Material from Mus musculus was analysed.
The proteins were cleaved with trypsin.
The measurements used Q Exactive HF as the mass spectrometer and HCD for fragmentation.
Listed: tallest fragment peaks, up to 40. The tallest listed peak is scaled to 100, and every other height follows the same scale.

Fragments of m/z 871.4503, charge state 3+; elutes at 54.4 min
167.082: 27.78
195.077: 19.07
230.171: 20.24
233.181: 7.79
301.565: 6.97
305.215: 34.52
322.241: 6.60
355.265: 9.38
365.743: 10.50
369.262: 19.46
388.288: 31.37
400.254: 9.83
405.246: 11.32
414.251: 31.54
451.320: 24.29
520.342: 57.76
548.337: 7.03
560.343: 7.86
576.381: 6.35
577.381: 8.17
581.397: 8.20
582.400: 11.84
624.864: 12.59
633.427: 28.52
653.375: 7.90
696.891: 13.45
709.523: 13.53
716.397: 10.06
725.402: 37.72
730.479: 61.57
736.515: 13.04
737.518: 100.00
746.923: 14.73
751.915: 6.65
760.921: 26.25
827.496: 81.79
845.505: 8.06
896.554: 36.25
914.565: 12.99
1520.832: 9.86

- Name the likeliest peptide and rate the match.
  [+304.2071]-K[+304.2071]PGNNEGSGAPS[+79.9663]PLS[+79.9663]K[+304.2071], firm

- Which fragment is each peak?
  intact tag = 305.215, y4-H3PO4²⁺ = 365.743, b1²⁺ = 369.262, y1 = 451.320, y2-H3PO4 = 520.342, b5²⁺ = 560.343, b6²⁺ = 624.864, y3-H3PO4 = 633.427, b7²⁺ = 653.375, b8²⁺ = 696.891, a1 = 709.523, b9-H2O²⁺ = 716.397, b9²⁺ = 725.402, y4-H3PO4 = 730.479, b1 = 737.518, b10-H2O²⁺ = 751.915, b10²⁺ = 760.921, b10 = 1520.832

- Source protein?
  Clathrin coat assembly protein AP180 (Snap91, Q61548), residues 289 to 304.

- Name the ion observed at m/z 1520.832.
  Ion: b10. m/z: 1520.832. Corresponds to the first 10 residues (KPGNNEGSGA), charge 1+.

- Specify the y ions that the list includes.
  y1.